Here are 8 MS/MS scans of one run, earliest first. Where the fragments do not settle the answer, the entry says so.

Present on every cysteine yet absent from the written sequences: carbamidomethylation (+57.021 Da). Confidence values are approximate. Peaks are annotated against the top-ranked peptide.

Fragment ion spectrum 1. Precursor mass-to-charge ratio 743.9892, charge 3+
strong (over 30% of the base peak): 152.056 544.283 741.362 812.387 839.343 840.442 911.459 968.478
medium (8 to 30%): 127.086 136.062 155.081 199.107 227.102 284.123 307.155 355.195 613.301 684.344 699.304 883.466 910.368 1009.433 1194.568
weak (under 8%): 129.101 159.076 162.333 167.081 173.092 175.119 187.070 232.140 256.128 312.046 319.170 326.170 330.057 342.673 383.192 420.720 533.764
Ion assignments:
ion	m/z
GP-CO internal	127.09
GP internal	155.08
b2	159.08
y1	175.12
PE-CO internal	199.11
PE internal	227.10
y2	232.14
GPE internal	284.12
y6-H3PO4++	307.16
y3	319.17
PEV internal	326.17
y7-H3PO4++	342.67
VGPE internal	383.19
y9-H3PO4++	420.72
y11-H3PO4++	533.76
y5	544.28
y6-H3PO4	613.30
y7-H3PO4	684.34
b7-H3PO4	699.30
y8-H3PO4	741.36
b8-H3PO4	812.39
y8	839.34
b8	910.37
b9-H3PO4	911.46
b10-H3PO4	968.48
b9	1009.43
b12-H3PO4	1194.57
Shortlist:
1. SAAS[+79.9663]REDLVGPEVGAS[+79.9663]PQSGR 75%
2. S[+79.9663]AASREDLVGPEVGAS[+79.9663]PQSGR 25%
The doubt is over which residue is modified.
Taxon: Homo sapiens

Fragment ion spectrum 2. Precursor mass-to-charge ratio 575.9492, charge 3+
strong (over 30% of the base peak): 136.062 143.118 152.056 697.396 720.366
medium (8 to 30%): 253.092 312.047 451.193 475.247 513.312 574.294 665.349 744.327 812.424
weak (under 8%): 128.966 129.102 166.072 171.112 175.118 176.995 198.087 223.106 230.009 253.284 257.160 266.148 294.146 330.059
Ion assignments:
ion	m/z
a2	143.12
b2	171.11
y1	175.12
HD internal	253.09
y4++	257.16
PTHD internal	451.19
y8++	475.25
y4	513.31
y10++	574.29
y12-H3PO4++	665.35
y6	697.40
y7	812.42
Shortlist:
1. GLQS[+79.9663]LPTHDPSPLQR 99%
Share of listed intensity explained: 53%
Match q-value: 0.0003
Taxon: Homo sapiens

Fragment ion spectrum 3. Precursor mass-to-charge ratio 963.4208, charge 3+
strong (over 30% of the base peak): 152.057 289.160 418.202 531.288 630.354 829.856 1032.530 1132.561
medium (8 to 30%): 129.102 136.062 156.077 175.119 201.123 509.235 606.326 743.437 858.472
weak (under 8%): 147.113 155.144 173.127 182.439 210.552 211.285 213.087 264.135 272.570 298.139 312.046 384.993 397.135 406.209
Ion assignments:
ion	m/z
y1	175.12
PD internal	213.09
y2	289.16
PAE internal	298.14
y3	418.20
y4	531.29
b7-H2O	606.33
y5	630.35
y6	743.44
y15-H3PO4++	829.86
y7	858.47
y9	1032.53
b13	1132.56
Shortlist:
1. LTGPPSAGPGPAEPDS[+79.9663]DDDSSDLVIENR 85%
Share of listed intensity explained: 73%
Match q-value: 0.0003
Taxon: Homo sapiens

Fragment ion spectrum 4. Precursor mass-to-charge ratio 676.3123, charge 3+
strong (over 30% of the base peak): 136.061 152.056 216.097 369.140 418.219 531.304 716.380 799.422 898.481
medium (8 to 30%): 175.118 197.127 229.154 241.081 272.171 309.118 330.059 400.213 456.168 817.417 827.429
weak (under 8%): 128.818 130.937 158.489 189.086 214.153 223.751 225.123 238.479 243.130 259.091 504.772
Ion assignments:
ion	m/z
y1	175.12
TS internal	189.09
QS internal	216.10
b2-H2O	241.08
b2	259.09
b3-H2O	369.14
y7-H3PO4++	400.21
y3	418.22
b4-H2O	456.17
y4	531.30
y6	716.38
y7-H3PO4	799.42
y8-H3PO4	898.48
Shortlist:
1. EEQSQITSQVT[+79.9663]GQIGWR 90%
Share of listed intensity explained: 66%
Taxon: Homo sapiens

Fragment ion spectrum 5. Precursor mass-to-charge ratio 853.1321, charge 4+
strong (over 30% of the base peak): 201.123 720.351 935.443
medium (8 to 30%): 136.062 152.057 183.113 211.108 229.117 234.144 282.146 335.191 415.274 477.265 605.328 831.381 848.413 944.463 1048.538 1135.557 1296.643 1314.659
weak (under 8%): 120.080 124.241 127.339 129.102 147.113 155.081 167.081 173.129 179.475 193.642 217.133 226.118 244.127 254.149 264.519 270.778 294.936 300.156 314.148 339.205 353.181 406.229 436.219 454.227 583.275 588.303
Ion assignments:
ion	m/z
F immonium	120.08
y1-H2O	129.10
y1	147.11
a2	201.12
b2-H2O	211.11
AAT-H2O internal	226.12
b2	229.12
y2	234.14
AAT internal	244.13
b3-H2O	282.15
b3	300.16
y3	335.19
b4-H2O	353.18
y4	406.23
b5-H2O	454.23
y5	477.27
b6-H2O	583.28
y6-NH3	588.30
y6	605.33
y7	720.35
y8-NH3	831.38
y8	848.41
y9	935.44
y10	1048.54
y11	1135.56
b12-H2O	1296.64
b12	1314.66
Shortlist:
1. EVAATEEDVTRLPS[+79.9663]PTS[+79.9663]PFSSLSQDQAATSK 50%
2. EVAATEEDVTRLPS[+79.9663]PT[+79.9663]SPFSSLSQDQAATSK 5%
3. EVAATEEDVTRLPSPT[+79.9663]S[+79.9663]PFSSLSQDQAATSK 5%
4. EVAATEEDVTRLPS[+79.9663]PTSPFS[+79.9663]SLSQDQAATSK 5%
The doubt is over which residue is modified.

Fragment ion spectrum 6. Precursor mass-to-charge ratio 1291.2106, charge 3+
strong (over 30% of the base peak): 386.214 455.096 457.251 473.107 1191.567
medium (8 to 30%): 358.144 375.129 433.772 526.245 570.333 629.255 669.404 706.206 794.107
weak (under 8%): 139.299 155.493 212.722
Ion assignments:
ion	m/z
PME internal	358.14
y4	386.21
y5	457.25
y6	570.33
PMEAEA internal	629.26
y7	669.40
y11	1191.57
Shortlist:
1. LASYLS[+79.9663]GCHGEDGGDDGLPAPMEAEAYEDDVLAPGGR 25%
2. LAS[+79.9663]YLSGCHGEDGGDDGLPAPMEAEAYEDDVLAPGGR 25%
3. LASY[+79.9663]LSGCHGEDGGDDGLPAPMEAEAYEDDVLAPGGR 10%
The doubt is over which residue is modified.

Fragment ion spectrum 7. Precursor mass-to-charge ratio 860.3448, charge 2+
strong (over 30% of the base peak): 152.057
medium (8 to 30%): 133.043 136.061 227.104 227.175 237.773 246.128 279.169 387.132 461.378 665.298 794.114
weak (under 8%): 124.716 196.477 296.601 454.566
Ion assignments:
ion	m/z
C(cam) immonium	133.04
b2	227.18
y2	279.17
y5	665.30
Shortlist:
1. ILENSEDSS[+79.9663]PECLF 40%
2. ILENSEDS[+79.9663]SPECLF 10%
3. ILENS[+79.9663]EDSSPECLF 10%
The doubt is over which residue is modified.

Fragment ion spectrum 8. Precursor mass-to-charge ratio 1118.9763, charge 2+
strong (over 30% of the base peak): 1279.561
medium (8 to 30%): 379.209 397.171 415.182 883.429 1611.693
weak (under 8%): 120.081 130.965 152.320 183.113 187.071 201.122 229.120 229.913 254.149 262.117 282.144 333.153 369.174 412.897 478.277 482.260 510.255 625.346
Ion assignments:
ion	m/z
F immonium	120.08
AD internal	187.07
a2	201.12
b2	229.12
FN internal	262.12
b3-H2O	282.14
y3	379.21
b4-H2O	397.17
b4	415.18
y4	478.28
b5-H2O	510.26
y5	625.35
y7	883.43
y11-H3PO4	1279.56
y14-H3PO4	1611.69
Shortlist:
1. EVADIFNAPS[+79.9663]DDEEFVGFR 90%
Share of listed intensity explained: 88%
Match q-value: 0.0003
Taxon: Homo sapiens

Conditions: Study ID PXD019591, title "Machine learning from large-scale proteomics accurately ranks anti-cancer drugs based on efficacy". The sample material stems from Homo sapiens. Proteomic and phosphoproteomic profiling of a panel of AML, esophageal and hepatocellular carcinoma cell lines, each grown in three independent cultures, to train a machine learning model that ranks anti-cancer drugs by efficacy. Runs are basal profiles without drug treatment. Sample conditions: material: cancer cell line. The protease here was trypsin. Data acquired on Q Exactive Plus.